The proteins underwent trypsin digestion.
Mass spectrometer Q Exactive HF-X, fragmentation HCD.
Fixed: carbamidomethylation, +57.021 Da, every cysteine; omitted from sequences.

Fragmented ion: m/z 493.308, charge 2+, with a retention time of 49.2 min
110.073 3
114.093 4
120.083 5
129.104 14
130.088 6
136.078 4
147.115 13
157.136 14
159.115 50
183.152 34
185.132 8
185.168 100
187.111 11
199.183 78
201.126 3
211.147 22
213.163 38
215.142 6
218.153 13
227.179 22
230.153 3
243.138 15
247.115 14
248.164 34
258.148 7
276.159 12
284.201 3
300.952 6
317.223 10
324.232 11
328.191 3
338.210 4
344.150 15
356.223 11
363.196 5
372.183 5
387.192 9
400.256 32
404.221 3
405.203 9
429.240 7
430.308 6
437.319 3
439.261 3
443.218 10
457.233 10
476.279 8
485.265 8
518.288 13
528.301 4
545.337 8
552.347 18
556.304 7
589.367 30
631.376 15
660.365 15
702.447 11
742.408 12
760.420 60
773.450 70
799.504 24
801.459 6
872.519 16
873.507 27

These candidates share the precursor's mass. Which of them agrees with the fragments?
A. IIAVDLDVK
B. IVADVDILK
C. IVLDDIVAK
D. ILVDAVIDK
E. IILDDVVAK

Option C, IVLDDIVAK. Matched b and y ions: 3 for A, 5 for B, 10 for C, 5 for D and 5 for E.

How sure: near certain, 99%
Peak identities: 129.104 y1-H2O; 130.088 y1-NH3; 147.115 y1; 185.168 a2; 201.126 y2-NH3; 213.163 b2; 218.153 y2; 284.201 int(IVA); 317.223 y3; 328.191 int(VLD); 344.150 int(LDD); 430.308 y4; 443.218 int(VLDD); 457.233 int(LDDI); 545.337 y5; 556.304 b5; 660.365 y6; 773.450 y7; 872.519 y8